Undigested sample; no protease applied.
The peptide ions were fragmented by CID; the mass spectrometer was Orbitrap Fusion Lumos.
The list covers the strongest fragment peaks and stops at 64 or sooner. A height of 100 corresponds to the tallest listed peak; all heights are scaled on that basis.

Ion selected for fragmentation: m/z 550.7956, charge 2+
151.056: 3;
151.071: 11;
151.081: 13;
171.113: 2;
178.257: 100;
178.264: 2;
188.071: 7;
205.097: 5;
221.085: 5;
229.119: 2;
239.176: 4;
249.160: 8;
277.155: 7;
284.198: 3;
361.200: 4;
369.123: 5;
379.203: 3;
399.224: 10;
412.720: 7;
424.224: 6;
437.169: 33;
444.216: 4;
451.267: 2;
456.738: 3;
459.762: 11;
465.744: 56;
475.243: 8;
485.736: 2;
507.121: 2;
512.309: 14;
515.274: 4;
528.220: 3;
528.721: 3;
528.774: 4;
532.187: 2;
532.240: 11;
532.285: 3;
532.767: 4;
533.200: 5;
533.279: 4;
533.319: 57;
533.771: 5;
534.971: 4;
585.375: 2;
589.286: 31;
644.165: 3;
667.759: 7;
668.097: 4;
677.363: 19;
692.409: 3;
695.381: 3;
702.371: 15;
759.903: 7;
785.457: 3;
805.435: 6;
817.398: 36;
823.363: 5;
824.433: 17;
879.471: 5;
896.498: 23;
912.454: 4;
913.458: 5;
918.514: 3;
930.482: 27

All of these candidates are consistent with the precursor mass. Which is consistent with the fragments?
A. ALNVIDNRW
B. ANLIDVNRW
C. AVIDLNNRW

AVIDLNNRW, option C. A count of matched b and y ions gives 5 for A, 5 for B and 14 for C.

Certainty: 0.99
Peak assignments:
171.113,b2
205.097,y1
284.198,b3
361.200,y2
399.224,b4
456.738,y7-18^2
465.744,y7^2
475.243,y3
512.309,b5
515.274,y8^2
589.286,y4
702.371,y5
817.398,y6
879.471,b8-17
896.498,b8
913.458,y7-17
930.482,y7